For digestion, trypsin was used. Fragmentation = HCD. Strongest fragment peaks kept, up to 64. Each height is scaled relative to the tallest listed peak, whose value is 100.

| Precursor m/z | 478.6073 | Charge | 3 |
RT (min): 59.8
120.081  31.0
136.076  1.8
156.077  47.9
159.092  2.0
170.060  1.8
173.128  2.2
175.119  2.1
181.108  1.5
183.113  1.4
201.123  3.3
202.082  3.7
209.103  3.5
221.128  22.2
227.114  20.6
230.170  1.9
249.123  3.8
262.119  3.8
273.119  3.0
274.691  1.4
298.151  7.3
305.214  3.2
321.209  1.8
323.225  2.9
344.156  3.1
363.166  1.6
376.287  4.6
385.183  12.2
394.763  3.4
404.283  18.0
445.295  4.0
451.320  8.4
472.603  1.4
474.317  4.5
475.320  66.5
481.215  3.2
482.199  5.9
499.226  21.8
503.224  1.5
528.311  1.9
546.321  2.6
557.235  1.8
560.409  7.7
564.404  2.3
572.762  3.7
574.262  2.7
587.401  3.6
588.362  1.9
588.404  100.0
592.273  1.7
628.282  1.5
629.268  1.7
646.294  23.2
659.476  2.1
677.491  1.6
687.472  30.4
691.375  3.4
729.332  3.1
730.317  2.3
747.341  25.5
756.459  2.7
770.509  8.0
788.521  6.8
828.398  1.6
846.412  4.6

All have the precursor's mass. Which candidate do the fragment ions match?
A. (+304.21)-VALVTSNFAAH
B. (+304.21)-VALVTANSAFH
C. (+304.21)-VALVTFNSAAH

C
Ion types: b and y; matched: 11 for A, 9 for B and 13 for C.

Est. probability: 0.99
Peak assignments:
120.08  imm. F
156.08  y1
173.13  internal VT-28
183.11  internal VT-18
201.12  internal VT
202.08  internal NS
209.10  y2-18
221.13  internal TF-28
227.11  y2
249.12  internal TF
262.12  internal FN
273.12  internal NSA
298.15  y3
305.21  intact tag
344.16  internal NSAA
363.17  internal TFN
376.29  a1
385.18  y4
404.28  b1
472.60  parent-18^3+
475.32  b2
481.22  y5-18
482.20  y5-17
499.23  y5
560.41  a3
588.40  b3
628.28  y6-18
629.27  y6-17
646.29  y6
659.48  a4
687.47  b4
729.33  y7-18
730.32  y7-17
747.34  y7
770.51  b5-18
788.52  b5
828.40  y8-18
846.41  y8